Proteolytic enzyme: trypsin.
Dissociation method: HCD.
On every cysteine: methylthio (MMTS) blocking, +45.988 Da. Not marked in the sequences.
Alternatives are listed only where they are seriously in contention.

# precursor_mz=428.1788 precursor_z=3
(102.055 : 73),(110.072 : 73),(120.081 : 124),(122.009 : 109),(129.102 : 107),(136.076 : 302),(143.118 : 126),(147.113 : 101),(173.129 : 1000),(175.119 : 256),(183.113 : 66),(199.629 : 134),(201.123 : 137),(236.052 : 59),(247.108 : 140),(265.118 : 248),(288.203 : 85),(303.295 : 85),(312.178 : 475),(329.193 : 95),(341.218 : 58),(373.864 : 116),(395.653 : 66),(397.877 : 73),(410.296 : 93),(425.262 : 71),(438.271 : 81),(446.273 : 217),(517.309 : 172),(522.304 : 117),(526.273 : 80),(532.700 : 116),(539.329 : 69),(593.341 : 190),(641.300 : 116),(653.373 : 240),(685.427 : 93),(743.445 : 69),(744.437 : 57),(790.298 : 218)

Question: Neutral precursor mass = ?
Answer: Mass (neutral) 1281.515 Da, computed as (m/z − 1.00728) × 3.

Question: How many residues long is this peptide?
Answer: Length: 10 residues.

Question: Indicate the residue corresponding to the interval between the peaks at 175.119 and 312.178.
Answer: Subtraction gives 137.059, which matches the residue mass of histidine (H) (137.059).

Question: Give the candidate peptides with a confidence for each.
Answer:
1. SIEYCDVDHR [high, 99%]

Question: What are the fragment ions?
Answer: y1 175.119 | y2 312.178 | y4 526.273 | y5 641.300 | y6 790.298 | y6(2+) 395.653 | b2 201.123 | y8-18(2+) 532.700 | b2-18 183.113 | a2 173.129 | immonium E 102.055 | immonium H 110.072 | immonium Y 136.076
Likely also present: RATPINLASAIR (3+), giving y2 288.203 | b3 329.193 | y4 446.273 | y5 517.309 | b5 539.329 | b6 653.373 | y7 744.437